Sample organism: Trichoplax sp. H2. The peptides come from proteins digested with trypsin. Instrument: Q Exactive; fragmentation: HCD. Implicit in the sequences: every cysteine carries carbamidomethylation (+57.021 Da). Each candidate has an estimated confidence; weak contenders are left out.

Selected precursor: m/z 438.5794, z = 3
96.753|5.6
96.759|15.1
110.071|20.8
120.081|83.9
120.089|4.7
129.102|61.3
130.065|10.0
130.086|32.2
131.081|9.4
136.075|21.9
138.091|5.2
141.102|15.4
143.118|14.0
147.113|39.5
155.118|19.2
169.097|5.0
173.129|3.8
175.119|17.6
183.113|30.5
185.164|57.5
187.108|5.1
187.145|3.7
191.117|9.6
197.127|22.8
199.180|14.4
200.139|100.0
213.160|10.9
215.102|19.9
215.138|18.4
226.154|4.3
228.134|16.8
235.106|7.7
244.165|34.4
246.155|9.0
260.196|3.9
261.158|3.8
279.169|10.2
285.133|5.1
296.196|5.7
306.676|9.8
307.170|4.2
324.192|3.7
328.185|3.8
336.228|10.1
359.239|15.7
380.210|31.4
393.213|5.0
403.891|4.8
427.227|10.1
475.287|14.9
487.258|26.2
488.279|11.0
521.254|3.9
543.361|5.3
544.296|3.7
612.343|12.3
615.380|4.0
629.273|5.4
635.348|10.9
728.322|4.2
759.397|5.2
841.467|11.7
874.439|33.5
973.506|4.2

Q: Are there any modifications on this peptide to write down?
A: No modification to report.

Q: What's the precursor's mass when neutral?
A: With 1.00728 as the proton mass, (m/z − 1.00728) × 3 = 1312.716 Da.

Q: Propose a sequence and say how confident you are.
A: NLIVDFHNTIK [0.99]

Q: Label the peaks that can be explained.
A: 147.113 y1 | 260.196 y2 | 475.287 y4 | 612.343 y5 | 306.676 y5++ | 380.210 y6++ | 874.439 y7 | 973.506 y8 | 487.258 y8++ | 228.134 b2 | 129.102 y1-H2O | 130.086 y1-NH3 | 324.192 b3-NH3 | 200.139 a2 | 185.164 internal-IV-CO | 187.108 internal-VD-CO | 187.145 internal-TI-CO | 197.127 internal-TI-H2O | 213.160 internal-IV | 215.102 internal-VD | 215.138 internal-TI | 285.133 internal-FH | 328.185 internal-IVD | 110.071 Imm-H | 120.081 Imm-F

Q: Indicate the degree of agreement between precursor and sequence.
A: The calculated m/z is 438.5786, so the error is +1.9 ppm.

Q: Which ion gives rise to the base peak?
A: The m/z 200.139 peak is a2, meaning the first 2 residues (NL), charge 1+, minus CO.